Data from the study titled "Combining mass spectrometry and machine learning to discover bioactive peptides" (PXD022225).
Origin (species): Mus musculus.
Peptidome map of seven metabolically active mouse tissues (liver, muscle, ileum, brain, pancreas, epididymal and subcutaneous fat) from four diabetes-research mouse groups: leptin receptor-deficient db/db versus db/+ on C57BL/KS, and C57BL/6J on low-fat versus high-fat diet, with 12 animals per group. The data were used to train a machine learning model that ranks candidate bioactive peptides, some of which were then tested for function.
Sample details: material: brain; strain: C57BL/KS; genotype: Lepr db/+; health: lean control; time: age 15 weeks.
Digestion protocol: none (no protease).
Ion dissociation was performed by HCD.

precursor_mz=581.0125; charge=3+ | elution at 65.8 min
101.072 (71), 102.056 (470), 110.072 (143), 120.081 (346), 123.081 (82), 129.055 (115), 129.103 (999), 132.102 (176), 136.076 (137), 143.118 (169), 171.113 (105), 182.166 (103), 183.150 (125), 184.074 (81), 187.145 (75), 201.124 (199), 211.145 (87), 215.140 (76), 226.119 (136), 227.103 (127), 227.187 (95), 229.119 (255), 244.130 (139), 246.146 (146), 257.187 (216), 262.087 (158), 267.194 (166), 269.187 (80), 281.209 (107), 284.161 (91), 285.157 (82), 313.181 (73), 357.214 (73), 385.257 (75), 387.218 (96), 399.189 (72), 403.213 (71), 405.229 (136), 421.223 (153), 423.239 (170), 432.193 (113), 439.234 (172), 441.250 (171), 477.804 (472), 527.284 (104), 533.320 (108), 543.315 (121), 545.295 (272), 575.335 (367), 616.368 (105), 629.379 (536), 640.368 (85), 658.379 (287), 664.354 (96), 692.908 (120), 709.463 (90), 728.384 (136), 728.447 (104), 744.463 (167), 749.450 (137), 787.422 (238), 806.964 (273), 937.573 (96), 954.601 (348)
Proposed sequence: KDLSTIEPLKKLENL
Est. probability: 99%
Could also be: none found
Modifications: none
Elemental formula: C78H137N19O25
Precursor error: +7.1 ppm
Intensity explained: 44%
Protein match: Acidic leucine-rich nuclear phosphoprotein 32 family member A (Anp32a, O35381)
Position in protein: 101-115
Organism: Mus musculus
Order not fixed by the main ion series: S4-T5, P8-L9, K11-E13
Interpreted peaks: y(8)^2 (477.804); immonium E (102.056); precursor-NH3^3 (575.335); y(8) (954.601); b(6) (658.379); y(14)^2 (806.964); b(5) (545.295); y(2)-NH3 (229.119); b(7) (787.422); y(1) (132.102); y(6) (744.463); y(2) (246.146); b(2) (244.130); y(13)^2 (749.450); b(2)-H2O (226.119); b(2)-NH3 (227.103); y(12)^2 (692.908); y(9)-H2O^2 (533.320); y(5) (616.368); b(5)-H2O (527.284); y(8)-NH3 (937.573); internal PLKKLE (709.463); b(6)-H2O (640.368); b(3) (357.214)